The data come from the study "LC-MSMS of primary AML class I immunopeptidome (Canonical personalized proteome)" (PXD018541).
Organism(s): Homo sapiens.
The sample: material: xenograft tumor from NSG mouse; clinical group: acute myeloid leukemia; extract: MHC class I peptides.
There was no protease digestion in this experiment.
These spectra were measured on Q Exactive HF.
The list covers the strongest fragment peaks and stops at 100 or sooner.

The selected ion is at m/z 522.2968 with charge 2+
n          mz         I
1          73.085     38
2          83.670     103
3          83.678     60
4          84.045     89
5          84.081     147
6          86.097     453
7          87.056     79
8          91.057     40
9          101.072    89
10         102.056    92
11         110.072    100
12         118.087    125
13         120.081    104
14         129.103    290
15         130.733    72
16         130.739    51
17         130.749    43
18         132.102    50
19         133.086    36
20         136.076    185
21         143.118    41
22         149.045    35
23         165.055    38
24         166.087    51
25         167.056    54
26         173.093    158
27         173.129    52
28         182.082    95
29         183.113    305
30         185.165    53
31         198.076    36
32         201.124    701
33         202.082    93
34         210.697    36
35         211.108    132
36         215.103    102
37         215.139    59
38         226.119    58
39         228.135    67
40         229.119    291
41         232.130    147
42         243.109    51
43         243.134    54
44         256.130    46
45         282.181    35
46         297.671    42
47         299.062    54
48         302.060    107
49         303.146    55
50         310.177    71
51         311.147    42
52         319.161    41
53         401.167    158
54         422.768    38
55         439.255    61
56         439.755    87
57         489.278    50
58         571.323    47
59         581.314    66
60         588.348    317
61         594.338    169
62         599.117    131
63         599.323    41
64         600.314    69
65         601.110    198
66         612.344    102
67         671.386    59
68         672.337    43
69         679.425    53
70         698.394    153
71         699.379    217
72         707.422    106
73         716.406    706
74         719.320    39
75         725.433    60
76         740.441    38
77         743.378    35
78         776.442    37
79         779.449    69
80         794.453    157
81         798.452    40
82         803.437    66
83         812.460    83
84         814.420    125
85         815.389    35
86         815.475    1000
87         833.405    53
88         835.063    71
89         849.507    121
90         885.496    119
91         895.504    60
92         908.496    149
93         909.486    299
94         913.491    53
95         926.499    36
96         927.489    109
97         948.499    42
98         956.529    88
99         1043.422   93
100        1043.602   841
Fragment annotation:
- 84.045: imm E-H2O
- 86.097: imm L/I
- 87.056: imm N
- 101.072: imm Q
- 102.056: a1
- 118.087: y1
- 201.124: a2
- 202.082: internal SN
- 211.108: b2-H2O
- 215.103: y2-NH3
- 228.135: internal VQ
- 229.119: b2
- 232.130: y2
- 297.671: b5-H2O^2+
- 310.177: b3-H2O
- 319.161: y3
- 571.323: y5-NH3
- 588.348: y5
- 594.338: b5-H2O
- 612.344: b5
- 698.394: y6-H2O
- 699.379: y6-NH3
- 707.422: b6-H2O
- 716.406: y6
- 725.433: b6
- 794.453: b7-H2O
- 798.452: y7-NH3
- 812.460: b7
- 815.475: y7
- 908.496: b8-H2O
- 909.486: b8-NH3
- 926.499: b8
Peptide: EVVQRISNV
Conf.: very high, 99%
Precursor error: +1.9 ppm
Matched intensity: 51%
Backbone bonds with an ion: 7 of 8
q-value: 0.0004
Protein: Peptidylprolyl isomerase domain and WD repeat-containing protein 1 (PPWD1, Q96BP3)
Protein's organism: Homo sapiens
Observed mass: 1042.579 Da
Residues the ladder does not order: E1-V2